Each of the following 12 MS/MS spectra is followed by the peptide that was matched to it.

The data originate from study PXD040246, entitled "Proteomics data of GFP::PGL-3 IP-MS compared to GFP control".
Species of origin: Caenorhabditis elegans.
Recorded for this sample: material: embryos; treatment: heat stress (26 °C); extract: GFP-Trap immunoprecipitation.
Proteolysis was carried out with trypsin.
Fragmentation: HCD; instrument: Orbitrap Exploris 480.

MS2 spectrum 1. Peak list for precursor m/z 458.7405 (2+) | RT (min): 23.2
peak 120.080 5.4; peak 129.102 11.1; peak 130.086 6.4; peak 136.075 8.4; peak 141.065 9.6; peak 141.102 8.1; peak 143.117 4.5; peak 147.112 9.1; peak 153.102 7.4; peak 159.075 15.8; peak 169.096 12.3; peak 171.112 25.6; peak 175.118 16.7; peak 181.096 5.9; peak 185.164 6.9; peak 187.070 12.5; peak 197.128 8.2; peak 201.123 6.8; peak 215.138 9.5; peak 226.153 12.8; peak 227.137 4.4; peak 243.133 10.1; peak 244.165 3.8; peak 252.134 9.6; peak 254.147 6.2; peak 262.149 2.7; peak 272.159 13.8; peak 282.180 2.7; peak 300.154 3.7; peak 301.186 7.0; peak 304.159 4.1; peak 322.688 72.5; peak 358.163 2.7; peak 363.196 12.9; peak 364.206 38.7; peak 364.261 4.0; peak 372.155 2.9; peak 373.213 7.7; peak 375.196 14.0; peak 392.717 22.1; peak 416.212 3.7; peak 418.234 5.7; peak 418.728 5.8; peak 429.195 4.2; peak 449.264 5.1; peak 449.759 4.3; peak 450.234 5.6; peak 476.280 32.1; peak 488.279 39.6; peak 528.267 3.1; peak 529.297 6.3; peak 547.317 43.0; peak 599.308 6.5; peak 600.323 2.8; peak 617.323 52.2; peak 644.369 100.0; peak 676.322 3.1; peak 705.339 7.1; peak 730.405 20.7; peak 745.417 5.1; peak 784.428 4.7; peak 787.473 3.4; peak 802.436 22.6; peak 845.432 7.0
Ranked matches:
* ADIELAER [99%]
Fragment ions:
159.08: a2
175.12: y1
187.07: b2
272.16: a3
300.15: b3
304.16: y2
375.20: y3
429.20: b4
488.28: y4
599.31: y5-H2O
617.32: y5
730.41: y6
845.43: y7

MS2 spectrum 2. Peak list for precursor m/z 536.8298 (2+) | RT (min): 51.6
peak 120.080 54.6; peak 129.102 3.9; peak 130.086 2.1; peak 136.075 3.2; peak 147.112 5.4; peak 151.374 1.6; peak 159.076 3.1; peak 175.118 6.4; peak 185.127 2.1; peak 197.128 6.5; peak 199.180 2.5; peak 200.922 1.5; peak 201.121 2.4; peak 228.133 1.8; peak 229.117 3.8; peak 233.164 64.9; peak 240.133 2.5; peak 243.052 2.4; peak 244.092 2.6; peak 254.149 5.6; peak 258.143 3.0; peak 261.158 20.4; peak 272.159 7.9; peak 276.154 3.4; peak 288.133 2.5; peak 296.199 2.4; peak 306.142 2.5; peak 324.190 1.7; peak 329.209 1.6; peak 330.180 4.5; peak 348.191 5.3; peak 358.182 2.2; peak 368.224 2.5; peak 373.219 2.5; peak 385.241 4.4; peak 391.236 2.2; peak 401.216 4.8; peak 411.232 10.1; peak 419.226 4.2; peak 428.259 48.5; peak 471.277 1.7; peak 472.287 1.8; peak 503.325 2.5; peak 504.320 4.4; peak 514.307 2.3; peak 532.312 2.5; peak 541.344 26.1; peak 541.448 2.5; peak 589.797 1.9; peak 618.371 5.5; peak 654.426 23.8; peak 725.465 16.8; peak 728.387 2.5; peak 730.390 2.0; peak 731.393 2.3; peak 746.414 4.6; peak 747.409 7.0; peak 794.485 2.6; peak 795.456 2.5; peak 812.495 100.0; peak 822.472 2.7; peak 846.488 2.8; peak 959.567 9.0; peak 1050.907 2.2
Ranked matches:
* LFSALIPGVR [99%]
Fragment ions:
120.08: imm F
159.08: internal SA
175.12: y1
185.13: internal AL
233.16: a2
254.15: internal PGV
261.16: b2
272.16: internal SAL
288.13: internal FSA-H2O
306.14: internal FSA
330.18: b3-H2O
348.19: b3
385.24: internal SALI
401.22: b4-H2O
411.23: y4-NH3
419.23: b4
428.26: y4
471.28: y9-H2O^2+
532.31: b5
541.34: y5
654.43: y6
725.47: y7
794.49: y8-H2O
812.50: y8
959.57: y9

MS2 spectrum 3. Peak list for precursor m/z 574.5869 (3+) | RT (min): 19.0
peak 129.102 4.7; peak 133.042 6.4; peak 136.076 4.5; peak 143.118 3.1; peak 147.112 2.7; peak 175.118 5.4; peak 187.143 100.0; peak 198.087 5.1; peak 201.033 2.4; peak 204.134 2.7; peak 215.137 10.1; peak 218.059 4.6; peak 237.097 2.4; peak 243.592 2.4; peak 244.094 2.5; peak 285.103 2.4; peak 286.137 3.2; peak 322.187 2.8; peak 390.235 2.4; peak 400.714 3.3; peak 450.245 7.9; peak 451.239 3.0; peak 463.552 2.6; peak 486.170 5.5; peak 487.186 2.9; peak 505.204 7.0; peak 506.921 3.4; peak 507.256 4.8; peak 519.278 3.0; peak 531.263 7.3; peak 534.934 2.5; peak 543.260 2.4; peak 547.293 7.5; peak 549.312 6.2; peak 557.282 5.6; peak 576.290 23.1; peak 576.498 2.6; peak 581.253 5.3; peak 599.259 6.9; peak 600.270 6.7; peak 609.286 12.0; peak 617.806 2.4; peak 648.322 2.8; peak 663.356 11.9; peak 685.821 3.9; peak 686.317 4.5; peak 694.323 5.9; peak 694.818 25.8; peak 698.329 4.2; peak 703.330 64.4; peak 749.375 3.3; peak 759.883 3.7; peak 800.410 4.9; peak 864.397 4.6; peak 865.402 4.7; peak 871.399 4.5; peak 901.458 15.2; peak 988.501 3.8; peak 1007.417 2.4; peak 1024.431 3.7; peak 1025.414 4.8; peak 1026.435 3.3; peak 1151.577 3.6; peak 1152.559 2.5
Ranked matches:
* HM[+15.9949]NSIVC[+57.0215]DTEETAAK [90%]
Fragment ions:
129.10: y1-H2O
133.04: imm C(cam)
147.11: y1
243.59: b4^2+
285.10: b2
390.24: y4
486.17: b4
519.28: y5
581.25: b5-H2O
599.26: b5
648.32: y6
698.33: b6
749.38: y7
864.40: y8
865.40: y8 iso1
1024.43: y9

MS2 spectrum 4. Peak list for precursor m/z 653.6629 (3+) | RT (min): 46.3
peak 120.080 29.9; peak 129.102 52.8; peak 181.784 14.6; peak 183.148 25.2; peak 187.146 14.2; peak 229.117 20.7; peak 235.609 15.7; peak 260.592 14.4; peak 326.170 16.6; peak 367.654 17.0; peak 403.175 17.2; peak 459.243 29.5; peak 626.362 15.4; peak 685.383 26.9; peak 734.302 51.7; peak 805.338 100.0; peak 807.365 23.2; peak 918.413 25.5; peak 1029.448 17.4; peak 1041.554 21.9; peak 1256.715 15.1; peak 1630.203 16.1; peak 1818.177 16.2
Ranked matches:
* KQTVIDLDQLAC[+57.0215]DFHR [90%]
Fragment ions:
120.08: b2-H2O^2+
229.12: internal ID
367.65: y5^2+
403.18: y6^2+
459.24: y3
685.38: b6
734.30: y5
805.34: y6
918.41: y7
1029.45: y8-NH3
1041.55: b9

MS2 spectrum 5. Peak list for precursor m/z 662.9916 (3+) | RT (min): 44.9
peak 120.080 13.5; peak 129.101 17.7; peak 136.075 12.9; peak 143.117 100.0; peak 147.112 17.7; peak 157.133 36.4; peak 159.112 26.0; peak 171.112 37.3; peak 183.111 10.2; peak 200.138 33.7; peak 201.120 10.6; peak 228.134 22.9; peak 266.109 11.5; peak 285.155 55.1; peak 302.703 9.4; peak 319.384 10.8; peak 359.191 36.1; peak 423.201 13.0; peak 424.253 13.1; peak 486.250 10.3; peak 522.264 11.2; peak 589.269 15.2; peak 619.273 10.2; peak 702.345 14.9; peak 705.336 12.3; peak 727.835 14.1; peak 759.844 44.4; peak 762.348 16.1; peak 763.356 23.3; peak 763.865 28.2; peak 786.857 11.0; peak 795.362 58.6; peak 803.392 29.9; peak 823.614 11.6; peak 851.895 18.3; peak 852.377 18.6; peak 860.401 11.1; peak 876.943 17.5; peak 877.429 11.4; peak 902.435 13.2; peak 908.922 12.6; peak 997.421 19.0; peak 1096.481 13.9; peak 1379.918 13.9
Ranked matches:
* GLNIAGLDHVVNYDM[+15.9949]PDK [90%]
Fragment ions:
129.10: y1-H2O
136.08: imm Y
143.12: a2
147.11: y1
171.11: b2
200.14: internal LN-CO
228.13: internal LN
285.16: b3
359.19: y3
759.84: y13^2+
786.86: y14-NH3^2+
795.36: y14^2+
851.90: y15^2+
908.92: y16^2+
997.42: y8
1096.48: y9

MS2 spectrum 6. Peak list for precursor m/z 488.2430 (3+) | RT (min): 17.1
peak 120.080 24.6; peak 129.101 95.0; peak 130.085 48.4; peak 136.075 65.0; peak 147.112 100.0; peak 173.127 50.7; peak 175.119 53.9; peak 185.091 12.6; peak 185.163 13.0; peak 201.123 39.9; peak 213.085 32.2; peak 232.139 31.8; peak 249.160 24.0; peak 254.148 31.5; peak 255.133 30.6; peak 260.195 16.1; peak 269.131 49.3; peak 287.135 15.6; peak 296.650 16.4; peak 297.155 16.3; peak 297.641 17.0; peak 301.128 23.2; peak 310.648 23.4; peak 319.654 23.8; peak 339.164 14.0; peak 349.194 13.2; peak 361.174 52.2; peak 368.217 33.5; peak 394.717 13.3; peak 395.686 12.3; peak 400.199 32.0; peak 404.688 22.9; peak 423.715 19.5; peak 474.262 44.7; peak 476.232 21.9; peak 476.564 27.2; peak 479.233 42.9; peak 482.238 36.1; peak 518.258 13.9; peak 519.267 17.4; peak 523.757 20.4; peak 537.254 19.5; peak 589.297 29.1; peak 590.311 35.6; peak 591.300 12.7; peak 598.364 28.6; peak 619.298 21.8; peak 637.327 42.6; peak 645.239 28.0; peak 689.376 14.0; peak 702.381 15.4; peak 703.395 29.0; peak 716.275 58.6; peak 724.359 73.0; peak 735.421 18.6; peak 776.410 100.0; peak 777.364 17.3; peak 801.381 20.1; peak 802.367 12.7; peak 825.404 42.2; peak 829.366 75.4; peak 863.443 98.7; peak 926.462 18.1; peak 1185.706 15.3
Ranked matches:
* HYVHTTSYLEGR [99%]
Fragment ions:
136.08: imm Y
175.12: y1
232.14: y2
269.13: b4^2+
301.13: b2
310.65: b5-H2O^2+
319.65: b5^2+
361.17: b6-H2O^2+
400.20: b3
404.69: b7-H2O^2+
474.26: y4
482.24: precursor-H2O^3+
537.25: b4
637.33: y5
724.36: y6
825.40: y7
926.46: y8

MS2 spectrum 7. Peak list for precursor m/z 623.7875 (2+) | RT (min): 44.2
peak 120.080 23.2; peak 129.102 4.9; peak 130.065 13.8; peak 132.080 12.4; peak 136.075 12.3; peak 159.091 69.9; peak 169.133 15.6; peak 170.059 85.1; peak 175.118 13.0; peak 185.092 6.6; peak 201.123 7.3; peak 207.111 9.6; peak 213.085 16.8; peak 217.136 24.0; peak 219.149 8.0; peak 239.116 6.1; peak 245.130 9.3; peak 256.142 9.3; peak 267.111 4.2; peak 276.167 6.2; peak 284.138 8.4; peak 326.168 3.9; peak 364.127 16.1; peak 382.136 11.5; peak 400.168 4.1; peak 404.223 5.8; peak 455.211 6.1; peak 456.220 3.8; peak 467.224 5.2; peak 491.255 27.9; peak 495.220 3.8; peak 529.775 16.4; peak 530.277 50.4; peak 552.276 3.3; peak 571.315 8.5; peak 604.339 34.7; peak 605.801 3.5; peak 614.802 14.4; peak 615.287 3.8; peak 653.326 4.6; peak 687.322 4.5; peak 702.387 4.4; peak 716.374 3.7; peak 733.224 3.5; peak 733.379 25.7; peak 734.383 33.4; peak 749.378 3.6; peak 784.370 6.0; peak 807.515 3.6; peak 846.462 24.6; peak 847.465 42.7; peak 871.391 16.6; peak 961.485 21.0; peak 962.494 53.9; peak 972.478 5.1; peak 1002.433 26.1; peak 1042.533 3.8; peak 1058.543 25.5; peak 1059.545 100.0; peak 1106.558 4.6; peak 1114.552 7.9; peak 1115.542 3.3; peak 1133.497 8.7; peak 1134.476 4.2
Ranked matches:
* IMMSMTEFTR [90%]
Fragment ions:
120.08: imm F
175.12: y1
217.14: a2
245.13: b2
276.17: y2
552.28: y4
653.33: y5
784.37: y6
871.39: y7
1002.43: y8
1133.50: y9

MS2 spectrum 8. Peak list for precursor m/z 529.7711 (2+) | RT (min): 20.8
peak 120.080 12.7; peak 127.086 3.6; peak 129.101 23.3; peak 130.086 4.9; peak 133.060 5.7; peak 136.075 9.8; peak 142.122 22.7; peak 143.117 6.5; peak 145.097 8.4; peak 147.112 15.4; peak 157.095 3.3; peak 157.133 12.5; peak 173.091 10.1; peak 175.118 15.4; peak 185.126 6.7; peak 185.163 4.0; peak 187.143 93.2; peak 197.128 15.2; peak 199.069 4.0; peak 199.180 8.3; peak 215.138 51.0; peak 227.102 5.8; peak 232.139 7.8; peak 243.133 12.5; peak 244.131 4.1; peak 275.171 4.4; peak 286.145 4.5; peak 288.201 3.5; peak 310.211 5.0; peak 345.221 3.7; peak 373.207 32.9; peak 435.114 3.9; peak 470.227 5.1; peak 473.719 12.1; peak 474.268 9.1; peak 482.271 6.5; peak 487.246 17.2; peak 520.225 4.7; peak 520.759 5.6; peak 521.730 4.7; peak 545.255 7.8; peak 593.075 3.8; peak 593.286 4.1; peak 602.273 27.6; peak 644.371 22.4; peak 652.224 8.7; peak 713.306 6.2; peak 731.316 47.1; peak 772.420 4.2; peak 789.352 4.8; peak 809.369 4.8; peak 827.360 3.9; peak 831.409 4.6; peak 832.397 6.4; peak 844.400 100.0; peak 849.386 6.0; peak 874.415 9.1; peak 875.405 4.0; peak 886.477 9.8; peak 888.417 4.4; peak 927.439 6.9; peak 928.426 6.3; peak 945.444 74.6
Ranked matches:
* ITLEDNPEK [99%]
Fragment ions:
129.10: y1-H2O
130.09: y1-NH3
147.11: y1
187.14: a2
197.13: b2-H2O
215.14: b2
227.10: internal PE
243.13: internal LE
244.13: y4^2+
310.21: b3-H2O
373.21: y3
470.23: y4-NH3
487.25: y4
520.76: precursor-H2O^2+
602.27: y5
713.31: y6-H2O
731.32: y6
844.40: y7
927.44: y8-H2O
928.43: y8-NH3
945.44: y8

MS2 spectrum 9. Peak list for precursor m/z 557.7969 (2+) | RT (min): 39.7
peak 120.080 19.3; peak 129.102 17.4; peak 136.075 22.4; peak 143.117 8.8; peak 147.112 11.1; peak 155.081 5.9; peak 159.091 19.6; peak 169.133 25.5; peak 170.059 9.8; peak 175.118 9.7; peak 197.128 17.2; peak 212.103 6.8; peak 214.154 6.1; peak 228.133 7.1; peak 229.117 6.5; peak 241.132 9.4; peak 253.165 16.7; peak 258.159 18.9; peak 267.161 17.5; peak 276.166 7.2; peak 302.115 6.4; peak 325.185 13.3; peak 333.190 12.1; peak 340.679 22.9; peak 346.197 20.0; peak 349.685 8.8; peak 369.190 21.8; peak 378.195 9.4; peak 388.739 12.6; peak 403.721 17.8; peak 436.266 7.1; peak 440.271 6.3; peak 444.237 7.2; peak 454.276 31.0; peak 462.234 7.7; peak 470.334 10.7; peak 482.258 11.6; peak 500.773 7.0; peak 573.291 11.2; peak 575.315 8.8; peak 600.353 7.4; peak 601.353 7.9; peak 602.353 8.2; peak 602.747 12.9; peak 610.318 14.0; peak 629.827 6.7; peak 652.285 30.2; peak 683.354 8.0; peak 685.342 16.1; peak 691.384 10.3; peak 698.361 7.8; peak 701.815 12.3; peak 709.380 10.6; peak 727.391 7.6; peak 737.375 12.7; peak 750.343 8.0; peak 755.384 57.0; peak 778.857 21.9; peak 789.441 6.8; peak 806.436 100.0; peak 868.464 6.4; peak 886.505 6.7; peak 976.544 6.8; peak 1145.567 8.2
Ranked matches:
* NPNTLIEWK [90%]
Fragment ions:
129.10: y1-H2O
147.11: y1
159.09: imm W
212.10: b2
333.19: y2
462.23: y3
500.77: y8^2+
575.32: y4
789.44: y6

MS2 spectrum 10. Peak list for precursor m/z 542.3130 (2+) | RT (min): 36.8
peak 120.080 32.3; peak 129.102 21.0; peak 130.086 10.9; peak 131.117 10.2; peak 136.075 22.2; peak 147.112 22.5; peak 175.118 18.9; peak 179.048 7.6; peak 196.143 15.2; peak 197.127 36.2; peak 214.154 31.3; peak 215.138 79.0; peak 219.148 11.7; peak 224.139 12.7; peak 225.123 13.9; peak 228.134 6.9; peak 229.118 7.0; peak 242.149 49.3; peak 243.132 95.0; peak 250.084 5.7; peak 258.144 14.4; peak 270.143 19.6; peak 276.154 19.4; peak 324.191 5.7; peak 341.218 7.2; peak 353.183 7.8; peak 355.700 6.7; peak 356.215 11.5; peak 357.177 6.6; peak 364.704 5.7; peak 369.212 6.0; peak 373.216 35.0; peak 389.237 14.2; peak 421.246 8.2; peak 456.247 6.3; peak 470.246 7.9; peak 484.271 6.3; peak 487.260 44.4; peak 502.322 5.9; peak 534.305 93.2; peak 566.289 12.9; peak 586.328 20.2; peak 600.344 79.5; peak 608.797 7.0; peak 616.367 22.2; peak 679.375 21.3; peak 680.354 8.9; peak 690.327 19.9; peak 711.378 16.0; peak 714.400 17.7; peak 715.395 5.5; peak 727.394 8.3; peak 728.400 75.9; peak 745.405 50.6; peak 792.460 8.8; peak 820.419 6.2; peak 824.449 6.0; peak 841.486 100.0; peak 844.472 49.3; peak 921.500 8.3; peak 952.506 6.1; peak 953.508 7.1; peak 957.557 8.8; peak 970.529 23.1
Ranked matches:
* LELQLNPTR [99%]
Fragment ions:
175.12: y1
214.15: internal LQ-CO
215.14: a2
225.12: b2-H2O
228.13: internal LN
242.15: internal LQ
243.13: b2
355.70: y6-H2O^2+
356.22: b3
364.70: y6^2+
373.22: y3
421.25: y7^2+
484.27: b4
487.26: y4
600.34: y5
711.38: y6-NH3
728.40: y6
841.49: y7
953.51: y8-NH3
970.53: y8

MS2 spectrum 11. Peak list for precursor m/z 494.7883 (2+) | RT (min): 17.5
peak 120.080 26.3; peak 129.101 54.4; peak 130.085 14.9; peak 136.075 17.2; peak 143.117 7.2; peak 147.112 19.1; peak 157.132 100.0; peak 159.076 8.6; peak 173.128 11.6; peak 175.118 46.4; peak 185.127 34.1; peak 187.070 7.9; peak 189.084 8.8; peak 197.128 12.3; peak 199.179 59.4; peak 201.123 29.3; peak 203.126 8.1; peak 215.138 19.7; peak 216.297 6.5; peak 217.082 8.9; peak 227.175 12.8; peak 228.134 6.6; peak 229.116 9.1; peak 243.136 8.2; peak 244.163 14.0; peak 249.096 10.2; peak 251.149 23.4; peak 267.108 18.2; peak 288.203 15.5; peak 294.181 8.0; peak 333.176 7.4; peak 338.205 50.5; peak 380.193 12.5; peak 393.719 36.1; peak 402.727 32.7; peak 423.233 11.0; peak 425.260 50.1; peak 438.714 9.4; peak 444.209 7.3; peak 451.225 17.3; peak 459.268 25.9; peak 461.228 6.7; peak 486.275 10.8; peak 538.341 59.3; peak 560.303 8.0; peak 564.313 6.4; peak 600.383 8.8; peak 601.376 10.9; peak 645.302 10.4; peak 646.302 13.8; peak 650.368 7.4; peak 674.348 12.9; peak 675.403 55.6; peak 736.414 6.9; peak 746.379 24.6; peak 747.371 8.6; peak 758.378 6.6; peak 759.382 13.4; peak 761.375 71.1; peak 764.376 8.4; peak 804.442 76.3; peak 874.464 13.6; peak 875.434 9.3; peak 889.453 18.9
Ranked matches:
* AIEHLHLR [99%]
Fragment ions:
157.13: a2
175.12: y1
185.13: b2
249.10: internal EH-H2O
251.15: internal HL
267.11: internal EH
288.20: y2
338.21: y5^2+
380.19: internal IEH
393.72: y6-H2O^2+
402.73: y6^2+
423.23: a4
425.26: y3
451.23: b4
459.27: y7^2+
486.28: precursor-NH3^2+
538.34: y4
564.31: b5
675.40: y5
804.44: y6

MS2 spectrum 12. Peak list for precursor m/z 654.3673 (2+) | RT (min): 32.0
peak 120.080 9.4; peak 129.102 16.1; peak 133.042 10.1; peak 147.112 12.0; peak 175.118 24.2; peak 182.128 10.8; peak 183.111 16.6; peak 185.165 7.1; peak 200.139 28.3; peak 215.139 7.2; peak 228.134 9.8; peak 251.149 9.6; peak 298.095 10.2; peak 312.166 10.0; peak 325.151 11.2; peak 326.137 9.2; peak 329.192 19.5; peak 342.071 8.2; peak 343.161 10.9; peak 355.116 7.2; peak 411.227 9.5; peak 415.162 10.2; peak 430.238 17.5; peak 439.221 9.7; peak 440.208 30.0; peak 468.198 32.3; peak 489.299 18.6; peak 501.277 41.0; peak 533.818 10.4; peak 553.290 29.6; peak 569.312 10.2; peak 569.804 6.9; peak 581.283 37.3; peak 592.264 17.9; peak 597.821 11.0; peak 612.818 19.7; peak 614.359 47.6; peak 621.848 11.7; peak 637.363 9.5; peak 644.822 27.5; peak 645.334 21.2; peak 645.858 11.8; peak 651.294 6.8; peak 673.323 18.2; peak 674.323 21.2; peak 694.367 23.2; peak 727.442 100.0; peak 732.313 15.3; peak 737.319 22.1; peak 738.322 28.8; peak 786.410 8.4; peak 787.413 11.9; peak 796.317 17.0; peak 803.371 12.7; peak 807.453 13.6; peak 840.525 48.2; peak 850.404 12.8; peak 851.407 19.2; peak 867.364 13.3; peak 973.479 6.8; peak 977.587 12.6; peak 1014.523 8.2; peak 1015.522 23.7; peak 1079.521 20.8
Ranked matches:
* LGC[+57.0215]HILIATPGR [99%]
Fragment ions:
133.04: imm C(cam)
175.12: y1
251.15: internal HI
298.10: internal C[+57.0215]H
312.17: y3-NH3
329.19: y3
355.12: internal GC[+57.0215]H
430.24: y4
440.21: a4
468.20: b4
489.30: y9^2+
501.28: y5
553.29: a5
569.31: y10^2+
581.28: b5
597.82: y11^2+
614.36: y6
694.37: b6
727.44: y7
807.45: b7
840.53: y8
977.59: y9